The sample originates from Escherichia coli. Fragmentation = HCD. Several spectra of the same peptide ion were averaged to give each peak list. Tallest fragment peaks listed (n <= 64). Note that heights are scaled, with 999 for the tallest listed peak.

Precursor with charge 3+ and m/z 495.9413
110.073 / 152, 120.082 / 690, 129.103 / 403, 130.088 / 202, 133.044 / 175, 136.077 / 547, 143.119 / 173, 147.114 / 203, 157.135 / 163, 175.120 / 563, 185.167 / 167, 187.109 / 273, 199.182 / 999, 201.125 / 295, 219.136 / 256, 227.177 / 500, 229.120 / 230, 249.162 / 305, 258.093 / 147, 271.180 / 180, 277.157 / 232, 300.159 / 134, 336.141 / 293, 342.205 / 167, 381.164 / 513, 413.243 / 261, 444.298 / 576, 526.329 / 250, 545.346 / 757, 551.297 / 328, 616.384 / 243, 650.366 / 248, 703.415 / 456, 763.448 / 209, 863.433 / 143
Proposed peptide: ILLDAPC[Carbamidomethyl]SATGVIR
Assignment confidence: 99%
Other possibilities: none found
PTMs: carbamidomethylation on C7
Intensity explained: 52%
Bond coverage: 7 of 13
Protein match: Ribosomal RNA small subunit methyltransferase B (rsmB, P36929)
Protein positions: 319-332
Organism: Escherichia coli
Annotation: Imm-C(cam) 133.044 | y1+ 175.120 | a2+ 199.182 | internal-LD-CO 201.125 | b2+ 227.177 | internal-LD 229.120 | internal-PC[Carbamidomethyl] 258.093 | y2-NH3+ 271.180 | internal-LDA 300.159 | internal-LLD 342.205 | internal-LLDA 413.243 | y4+ 444.298 | b5+ 526.329 | y5+ 545.346 | y6+ 616.384 | y7+ 703.415